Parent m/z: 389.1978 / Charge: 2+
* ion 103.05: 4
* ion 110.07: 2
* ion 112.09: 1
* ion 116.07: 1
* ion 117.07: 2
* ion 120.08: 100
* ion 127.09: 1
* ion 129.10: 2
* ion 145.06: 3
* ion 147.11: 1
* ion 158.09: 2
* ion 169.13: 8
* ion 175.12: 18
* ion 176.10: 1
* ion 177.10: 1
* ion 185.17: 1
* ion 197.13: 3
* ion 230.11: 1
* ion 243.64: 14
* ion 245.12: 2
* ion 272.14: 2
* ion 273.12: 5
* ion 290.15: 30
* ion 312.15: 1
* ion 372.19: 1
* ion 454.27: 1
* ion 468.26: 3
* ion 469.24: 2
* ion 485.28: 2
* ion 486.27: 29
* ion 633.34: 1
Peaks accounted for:
y1 175.12
y2 290.15
y4 486.27
y4++ 243.64
y5 633.34
b2 145.06
y1-NH3 158.09
y2-H2O 272.14
y2-NH3 273.12
y4-H2O 468.26
y4-NH3 469.24
a2 117.07
int. VP-CO 169.13
int. VP 197.13
int. VPD 312.15
imm. R-NH3 112.09
imm. F 120.08
Call: SGFVPDR (0.50); alternatively SGFPVDR (0.40)
The peaks leave doubt about the order of one residue pair.

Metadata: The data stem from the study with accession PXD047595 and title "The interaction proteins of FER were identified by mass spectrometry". This sample is of Arabidopsis thaliana origin. Digestion was done with trypsin. Spectra from Q Exactive Plus, fragmentation method HCD.